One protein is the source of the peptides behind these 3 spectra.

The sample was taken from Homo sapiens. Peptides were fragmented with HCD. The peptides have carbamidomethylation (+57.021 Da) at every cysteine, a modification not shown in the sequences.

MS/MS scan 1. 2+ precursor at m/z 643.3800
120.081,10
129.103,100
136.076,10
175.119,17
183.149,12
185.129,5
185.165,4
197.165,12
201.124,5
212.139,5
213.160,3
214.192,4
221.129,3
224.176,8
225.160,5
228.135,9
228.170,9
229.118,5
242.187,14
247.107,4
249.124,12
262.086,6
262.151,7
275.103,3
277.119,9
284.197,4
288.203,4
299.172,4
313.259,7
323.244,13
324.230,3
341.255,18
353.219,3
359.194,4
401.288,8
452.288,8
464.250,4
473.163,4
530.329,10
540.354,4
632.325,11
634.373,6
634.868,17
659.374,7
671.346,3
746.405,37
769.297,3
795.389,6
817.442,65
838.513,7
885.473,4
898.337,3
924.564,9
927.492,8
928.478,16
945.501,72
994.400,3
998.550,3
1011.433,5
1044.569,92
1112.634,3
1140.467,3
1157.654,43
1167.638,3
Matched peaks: 175.119 -> y1, 288.203 -> y2, 401.288 -> y3, 530.329 -> y4, 659.374 -> y5, 746.405 -> y6, 817.442 -> y7, 945.501 -> y8, 1044.569 -> y9, 1157.654 -> y10, 242.187 -> b2, 341.255 -> b3, 540.354 -> b5, 885.473 -> b8, 998.550 -> b9, 927.492 -> y8-H2O, 928.478 -> y8-NH3, 464.250 -> y8-H2O(2+), 224.176 -> b2-H2O, 225.160 -> b2-NH3, 323.244 -> b3-H2O, 324.230 -> b3-NH3, 452.288 -> b4-NH3, 214.192 -> a2, 313.259 -> a3, 634.373 -> precursor-H2O(2+), 634.868 -> precursor-NH3(2+), 185.165 -> int. LV-CO, 213.160 -> int. LV, 228.135 -> int. VQ, 299.172 -> int. VQA
Leading candidate: KLVQASEELLR, 99%

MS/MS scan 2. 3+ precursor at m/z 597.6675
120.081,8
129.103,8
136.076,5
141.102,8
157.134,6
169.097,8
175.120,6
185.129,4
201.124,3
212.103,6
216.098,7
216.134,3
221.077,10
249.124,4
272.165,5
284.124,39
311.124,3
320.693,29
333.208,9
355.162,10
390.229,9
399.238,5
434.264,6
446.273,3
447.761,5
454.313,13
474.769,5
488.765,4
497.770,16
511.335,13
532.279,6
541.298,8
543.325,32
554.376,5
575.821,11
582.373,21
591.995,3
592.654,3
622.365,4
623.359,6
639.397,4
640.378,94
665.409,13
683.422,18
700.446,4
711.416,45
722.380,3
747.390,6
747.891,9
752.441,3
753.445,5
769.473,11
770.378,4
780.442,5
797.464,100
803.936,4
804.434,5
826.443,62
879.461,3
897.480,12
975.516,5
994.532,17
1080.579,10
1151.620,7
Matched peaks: 175.120 -> y1, 446.273 -> y4, 543.325 -> y5, 272.165 -> y5(2+), 640.378 -> y6, 320.693 -> y6(2+), 711.416 -> y7, 826.443 -> y8, 897.480 -> y9, 994.532 -> y10, 497.770 -> y10(2+), 454.313 -> b4, 511.335 -> b5, 582.373 -> b6, 683.422 -> b7, 797.464 -> b8, 399.238 -> b8(2+), 447.761 -> b9(2+), 1080.579 -> b11, 1151.620 -> b12, 622.365 -> y6-H2O, 879.461 -> y9-H2O, 488.765 -> y10-H2O(2+), 665.409 -> b7-H2O, 333.208 -> b7-H2O(2+), 780.442 -> b8-NH3, 390.229 -> b8-H2O(2+), 474.769 -> b10-NH3(2+), 532.279 -> b11-NH3(2+), 554.376 -> a6, 769.473 -> a8, 591.995 -> precursor-NH3(3+), 141.102 -> int. PA-CO, 157.134 -> int. AL-CO, 169.097 -> int. PA, 185.129 -> int. AL, 212.103 -> int. NP, 216.098 -> int. TN, 284.124 -> int. PAD, 355.162 -> int. PADA
Leading candidate: RALIGATNPADAPPGTIR, 99%

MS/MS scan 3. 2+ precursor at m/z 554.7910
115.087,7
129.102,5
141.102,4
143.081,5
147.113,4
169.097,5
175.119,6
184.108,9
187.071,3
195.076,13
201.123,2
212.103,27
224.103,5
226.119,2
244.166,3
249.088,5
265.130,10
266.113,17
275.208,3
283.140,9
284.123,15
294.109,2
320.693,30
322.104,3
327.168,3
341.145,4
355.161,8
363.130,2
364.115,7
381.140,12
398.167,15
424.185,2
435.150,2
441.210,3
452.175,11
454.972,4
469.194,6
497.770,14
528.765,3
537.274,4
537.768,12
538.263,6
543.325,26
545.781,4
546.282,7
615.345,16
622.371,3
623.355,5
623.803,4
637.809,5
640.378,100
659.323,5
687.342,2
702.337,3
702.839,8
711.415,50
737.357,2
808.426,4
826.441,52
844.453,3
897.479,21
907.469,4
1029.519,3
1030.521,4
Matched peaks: 175.119 -> y1, 543.325 -> y5, 640.378 -> y6, 320.693 -> y6(2+), 711.415 -> y7, 826.441 -> y8, 897.479 -> y9, 497.770 -> y10(2+), 212.103 -> b2, 283.140 -> b3, 398.167 -> b4, 622.371 -> y6-H2O, 623.355 -> y6-NH3, 808.426 -> y8-H2O, 195.076 -> b2-NH3, 265.130 -> b3-H2O, 266.113 -> b3-NH3, 381.140 -> b4-NH3, 452.175 -> b5-NH3, 184.108 -> a2, 545.781 -> precursor-H2O(2+), 546.282 -> precursor-NH3(2+), 141.102 -> int. PA-CO, 169.097 -> int. PA, 187.071 -> int. AD, 284.123 -> int. PAD, 355.161 -> int. PADA
Leading candidate: NPADAPPGTIR, 99%

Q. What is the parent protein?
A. Nucleoside diphosphate kinase 3 (NME3, Q13232).

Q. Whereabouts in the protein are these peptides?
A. KLVQASEELLR (56-66), RALIGATNPADAPPGTIR (105-122), NPADAPPGTIR (112-122).

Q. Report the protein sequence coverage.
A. The coverage comes to 29 of 169 residues, or 17%.